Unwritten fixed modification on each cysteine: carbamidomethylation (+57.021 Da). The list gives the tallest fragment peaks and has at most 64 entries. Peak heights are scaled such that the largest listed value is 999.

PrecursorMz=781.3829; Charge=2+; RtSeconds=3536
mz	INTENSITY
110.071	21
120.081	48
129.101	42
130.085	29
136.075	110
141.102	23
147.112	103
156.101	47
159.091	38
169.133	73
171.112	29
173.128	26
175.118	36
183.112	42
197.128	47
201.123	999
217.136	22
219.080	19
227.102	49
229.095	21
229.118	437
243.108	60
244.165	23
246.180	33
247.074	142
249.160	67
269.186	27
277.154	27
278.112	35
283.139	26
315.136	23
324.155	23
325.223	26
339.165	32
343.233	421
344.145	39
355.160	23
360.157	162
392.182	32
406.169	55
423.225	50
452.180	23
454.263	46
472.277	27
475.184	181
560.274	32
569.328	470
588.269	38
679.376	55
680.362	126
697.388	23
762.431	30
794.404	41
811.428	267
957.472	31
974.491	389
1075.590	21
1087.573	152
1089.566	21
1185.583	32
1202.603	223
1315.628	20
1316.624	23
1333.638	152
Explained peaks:
* 201.12 = a2
* 569.33 = y5
* 229.12 = b2
* 343.23 = y3
* 974.49 = y8
* 811.43 = y7
* 1202.60 = y10
* 475.18 = b4
* 360.16 = b3
* 1333.64 = y11
* 1087.57 = y9
* 247.07 = int(MD)
* 680.36 = y6-NH3
* 136.08 = immonium Y
* 147.11 = y1
* 169.13 = int(PV-CO)
* 249.16 = int(LY-CO)
* 243.11 = int(NQ)
* 406.17 = int(YNQ)
* 679.38 = y6-H2O
* 423.23 = int(PEPV)
* 227.10 = int(PE)
* 197.13 = int(PV)
* 454.26 = y4-H2O
* 129.10 = y1-H2O
* 794.40 = y7-NH3
* 588.27 = b5
* 278.11 = int(YN)
* 246.18 = y2
* 392.18 = int(DLY)
* 1185.58 = y10-NH3
* 560.27 = a5
* 957.47 = y8-NH3
* 130.09 = y1-NH3
* 277.15 = int(LY)
* 472.28 = y4
* 325.22 = y3-H2O
* 1316.62 = y11-NH3
* 355.16 = int(QPE)
* 324.16 = int(PEP)
* 697.39 = y6
* 1315.63 = y11-H2O
* 219.08 = int(MD-CO)
Assignment: DIMDLYNQPEPVK
Confidence in the match: high, 99%
Modifications: none
Elemental formula: C69H108N16O23S
Monoisotopic mass: 1560.7494 Da
Precursor mass error: +1.2 ppm
Bonds covered: 11 of 12
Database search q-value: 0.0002
Measured neutral mass: 1560.751 Da

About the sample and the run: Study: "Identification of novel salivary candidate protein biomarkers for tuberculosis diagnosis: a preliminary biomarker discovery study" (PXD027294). Sample from Homo sapiens. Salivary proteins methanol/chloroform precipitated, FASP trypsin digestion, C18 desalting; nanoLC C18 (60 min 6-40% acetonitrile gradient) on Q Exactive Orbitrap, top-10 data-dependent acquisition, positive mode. Sample conditions: material: saliva. The proteins had been digested by trypsin. Which instrument and fragmentation? Q Exactive and HCD.